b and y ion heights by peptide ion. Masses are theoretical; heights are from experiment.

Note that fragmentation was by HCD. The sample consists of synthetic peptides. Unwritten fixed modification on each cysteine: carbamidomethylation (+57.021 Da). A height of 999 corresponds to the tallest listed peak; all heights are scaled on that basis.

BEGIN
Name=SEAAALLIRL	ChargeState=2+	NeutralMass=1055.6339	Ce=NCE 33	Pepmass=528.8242
[217.082]=999 [b2]
[288.119]=629 [b3]
[288.203]=140 [y2]
[359.156]=150 [b4]
[401.287]=270 [y3]
[430.193]=70 [b5]
[514.371]=549 [y4]
[543.277]=30 [b6]
[627.455]=599 [y5]
[698.492]=799 [y6]
[769.529]=639 [y7]
[840.567]=979 [y8]
END

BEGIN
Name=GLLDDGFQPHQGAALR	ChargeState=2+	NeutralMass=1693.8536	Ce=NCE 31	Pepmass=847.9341
[171.113]=50 [b2]
[175.119]=80 [y1]
[284.197]=40 [b3]
[288.203]=30 [y2]
[359.240]=50 [y3]
[399.224]=30 [b4]
[425.238]=70 [y8++]
[487.299]=170 [y5]
[591.312]=130 [y11++]
[615.357]=120 [y6]
[648.826]=90 [y12++]
[706.339]=50 [y13++]
[718.341]=40 [b7]
[752.416]=80 [y7]
[762.881]=80 [y14++]
[846.399]=30 [b8]
[849.469]=999 [y8]
[977.528]=190 [y9]
[1080.511]=30 [b10]
[1124.596]=60 [y10]
[1181.617]=80 [y11]
[1208.569]=40 [b11]
[1296.644]=60 [y12]
[1411.671]=80 [y13]
END

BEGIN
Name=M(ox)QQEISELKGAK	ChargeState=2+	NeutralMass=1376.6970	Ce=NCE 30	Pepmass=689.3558
[147.113]=210 [y1]
[218.150]=50 [y2]
[275.171]=629 [y3]
[276.101]=959 [b2]
[403.266]=290 [y4]
[404.160]=460 [b3]
[516.350]=260 [y5]
[533.202]=460 [b4]
[551.809]=60 [y10++]
[580.784]=40 [b10++]
[645.393]=140 [y6]
[646.286]=150 [b5]
[732.425]=979 [y7]
[845.509]=649 [y8]
[974.552]=729 [y9]
[1102.610]=999 [y10]
[1230.669]=60 [y11]
END

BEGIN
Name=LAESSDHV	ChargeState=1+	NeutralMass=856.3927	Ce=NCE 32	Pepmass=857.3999
[185.128]=90 [b2]
[255.145]=999 [y2]
[314.171]=90 [b3]
[370.172]=210 [y3]
[457.204]=240 [y4]
[544.236]=360 [y5]
[603.262]=170 [b6]
[673.279]=210 [y6]
[740.321]=539 [b7]
[744.316]=120 [y7]
END

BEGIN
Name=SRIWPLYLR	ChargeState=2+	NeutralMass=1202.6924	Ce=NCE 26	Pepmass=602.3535
[175.119]=999 [y1]
[244.140]=440 [b2]
[282.679]=240 [y4++]
[288.203]=100 [y2]
[357.224]=150 [b3]
[458.756]=240 [b7++]
[543.304]=320 [b4]
[661.403]=849 [y5]
[753.441]=380 [b6]
[847.482]=599 [y6]
[916.504]=410 [b7]
[960.567]=909 [y7]
[1029.588]=919 [b8]
END

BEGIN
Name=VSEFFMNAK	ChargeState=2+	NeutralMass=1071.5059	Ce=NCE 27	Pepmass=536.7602
[147.113]=60 [y1]
[187.108]=559 [b2]
[218.150]=70 [y2]
[305.655]=80 [y5++]
[316.150]=120 [b3]
[332.193]=240 [y3]
[379.189]=50 [y6++]
[443.710]=20 [y7++]
[463.233]=410 [y4]
[487.226]=40 [y8++]
[610.302]=659 [y5]
[757.370]=849 [y6]
[886.413]=829 [y7]
[973.445]=999 [y8]
END

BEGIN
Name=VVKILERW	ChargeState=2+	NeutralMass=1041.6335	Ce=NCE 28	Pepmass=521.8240
[199.144]=130 [b2]
[205.097]=230 [y1]
[327.239]=60 [b3]
[361.198]=40 [y2]
[419.779]=50 [b7++]
[422.756]=999 [y6++]
[440.323]=150 [b4]
[472.290]=240 [y7++]
[490.241]=120 [y3]
[553.407]=30 [b5]
[603.325]=450 [y4]
[716.409]=619 [y5]
[844.504]=529 [y6]
[943.572]=30 [y7]
END

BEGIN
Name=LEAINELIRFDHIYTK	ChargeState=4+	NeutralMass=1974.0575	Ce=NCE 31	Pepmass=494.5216
[147.113]=110 [y1]
[243.134]=290 [b2]
[248.160]=100 [y2]
[314.171]=50 [b3]
[331.187]=20 [y5++]
[411.224]=180 [y3]
[516.944]=60 [y12+++]
[524.308]=60 [y4]
[540.285]=70 [y8++]
[554.638]=60 [y13+++]
[578.318]=50 [y14+++]
[596.827]=140 [y9++]
[653.369]=170 [y10++]
[661.367]=80 [y5]
[717.891]=230 [y11++]
[774.912]=999 [y12++]
[831.454]=150 [y13++]
[923.462]=10 [y7]
END

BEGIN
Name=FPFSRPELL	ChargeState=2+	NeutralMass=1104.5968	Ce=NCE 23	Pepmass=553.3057
[132.102]=43 [y1]
[245.128]=174 [b2]
[479.771]=999 [y8++]
[487.758]=217 [b8++]
[635.330]=43 [b5]
[714.414]=130 [y6]
[861.483]=434 [y7]
[958.536]=87 [y8]
[974.509]=43 [b8]
END

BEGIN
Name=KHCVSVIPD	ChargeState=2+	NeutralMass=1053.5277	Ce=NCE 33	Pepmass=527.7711
[231.098]=999 [y2]
[266.161]=30 [b2]
[344.182]=20 [y3]
[356.184]=20 [b6++]
[525.260]=20 [b4]
[612.292]=20 [b5]
[711.361]=80 [b6]
[824.445]=120 [b7]
END

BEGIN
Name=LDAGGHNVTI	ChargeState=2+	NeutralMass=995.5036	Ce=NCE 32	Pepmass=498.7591
[132.102]=450 [y1]
[229.118]=999 [b2]
[233.150]=519 [y2]
[300.155]=60 [b3]
[333.154]=80 [b7++]
[382.688]=30 [b8++]
[433.212]=40 [b9++]
[551.257]=130 [b6]
[583.320]=60 [y5]
[640.341]=30 [y6]
[665.300]=440 [b7]
[697.363]=120 [y7]
[764.369]=370 [b8]
[768.400]=320 [y8]
[865.416]=190 [b9]
[883.427]=310 [y9]
END

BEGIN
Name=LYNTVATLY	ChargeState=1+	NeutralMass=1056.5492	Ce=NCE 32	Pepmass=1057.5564
[182.081]=33 [y1]
[277.155]=100 [b2]
[295.165]=117 [y2]
[391.198]=866 [b3]
[591.314]=999 [b5]
[662.351]=233 [b6]
[763.398]=250 [b7]
[876.483]=83 [b8]
END